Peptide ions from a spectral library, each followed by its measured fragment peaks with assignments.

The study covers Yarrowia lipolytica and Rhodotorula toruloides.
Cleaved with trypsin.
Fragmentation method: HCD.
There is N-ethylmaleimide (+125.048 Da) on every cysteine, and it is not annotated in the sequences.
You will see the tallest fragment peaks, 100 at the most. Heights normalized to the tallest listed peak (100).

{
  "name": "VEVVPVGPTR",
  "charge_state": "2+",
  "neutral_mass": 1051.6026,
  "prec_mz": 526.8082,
  "Mz": [110.071, 171.148, 199.143, 201.122, 229.117, 313.684, 328.186, 363.218, 399.259, 427.254, 430.240, 529.308, 609.335, 626.361, 725.430, 824.497, 916.497, 953.541],
  "h": [1, 4, 2, 13, 41, 17, 45, 3, 6, 7, 4, 2, 1, 100, 17, 28, 2, 3],
  "assignment": ["", "VV-CO internal", "VV internal", "a2", "b2", "y6++", "b3", "y7++", "a4", "b4", "y4", "y5", "y6-NH3", "y6", "y7", "y8", "", "y9"]
}
Assignment confidence: confident